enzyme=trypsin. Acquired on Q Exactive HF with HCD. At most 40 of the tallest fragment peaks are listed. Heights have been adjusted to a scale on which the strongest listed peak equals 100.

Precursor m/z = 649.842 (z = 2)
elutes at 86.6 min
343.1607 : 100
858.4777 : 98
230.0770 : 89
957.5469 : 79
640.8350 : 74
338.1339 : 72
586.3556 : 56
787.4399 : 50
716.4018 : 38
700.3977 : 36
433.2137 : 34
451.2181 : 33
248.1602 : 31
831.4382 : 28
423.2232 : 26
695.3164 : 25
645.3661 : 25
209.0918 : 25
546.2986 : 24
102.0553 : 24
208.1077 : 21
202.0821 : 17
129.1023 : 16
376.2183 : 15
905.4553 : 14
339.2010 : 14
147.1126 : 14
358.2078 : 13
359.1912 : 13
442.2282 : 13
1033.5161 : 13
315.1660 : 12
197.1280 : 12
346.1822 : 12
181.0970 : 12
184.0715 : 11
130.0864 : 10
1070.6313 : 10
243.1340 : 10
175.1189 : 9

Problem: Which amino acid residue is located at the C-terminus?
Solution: Lysine, i.e. K.

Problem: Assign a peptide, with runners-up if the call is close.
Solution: QPELMNPLQTK (confidence 99%)

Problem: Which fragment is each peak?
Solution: 147.1126 y1 +K, 248.1602 y2 +T, 376.2183 y3 +Q, 586.3556 y5 +PL, 700.3977 y6 +N, 831.4382 y7 +M, 129.1023 y1-H2O, 130.0864 y1-NH3, 358.2078 y3-H2O, 359.1912 y3-NH3, 208.1077 b2-H2O, 209.0918 b2-NH3, 338.1339 b3-NH3, 451.2181 b4-NH3, 695.3164 b6-H2O, 905.4553 b8-H2O, 1033.5161 b9-H2O, 640.8350 p-H2O++, 243.1340 internal EL, 339.2010 internal PLQ, 102.0553 immonium E

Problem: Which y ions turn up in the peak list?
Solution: y1, y2, y3, y5, y6 and y7.

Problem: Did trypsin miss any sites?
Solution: Zero missed sites.

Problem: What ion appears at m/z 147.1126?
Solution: The peak at m/z 147.1126 is the ion y1, which here means the last residue (K), charge 1+.